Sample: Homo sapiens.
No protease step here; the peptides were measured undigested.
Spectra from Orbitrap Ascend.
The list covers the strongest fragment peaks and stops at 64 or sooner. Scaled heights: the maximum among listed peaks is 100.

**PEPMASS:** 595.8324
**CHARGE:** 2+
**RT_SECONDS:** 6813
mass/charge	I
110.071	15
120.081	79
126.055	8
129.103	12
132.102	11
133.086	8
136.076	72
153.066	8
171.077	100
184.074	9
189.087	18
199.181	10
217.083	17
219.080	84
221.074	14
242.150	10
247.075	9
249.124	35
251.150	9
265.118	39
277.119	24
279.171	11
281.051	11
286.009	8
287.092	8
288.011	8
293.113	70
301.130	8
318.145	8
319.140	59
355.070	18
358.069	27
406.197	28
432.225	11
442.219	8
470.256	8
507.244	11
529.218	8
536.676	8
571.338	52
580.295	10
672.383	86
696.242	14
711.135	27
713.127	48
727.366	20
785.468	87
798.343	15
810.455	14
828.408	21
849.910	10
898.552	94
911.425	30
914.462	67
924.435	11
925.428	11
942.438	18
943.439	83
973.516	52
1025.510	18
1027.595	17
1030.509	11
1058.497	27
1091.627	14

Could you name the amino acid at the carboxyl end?
L/I = leucine or isoleucine.

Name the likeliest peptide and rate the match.
1. YEIITPWRL 0.99

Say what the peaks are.
* 898.552 = y7+
* 785.468 = y6+
* 672.383 = y5+
* 136.076 = Y immonium
* 293.113 = b2+
* 571.338 = y4+
* 265.118 = a2+
* 406.197 = b3+
* 1027.595 = y8+
* 132.102 = y1+
Probably mixed in: SEYFRDLFI (2+, m/z 595.30): b2+ 217.083, y2+ 279.171, b6+ 798.343, y6+ 810.455, b7+ 911.425, y7+ 973.516, b8+ 1058.497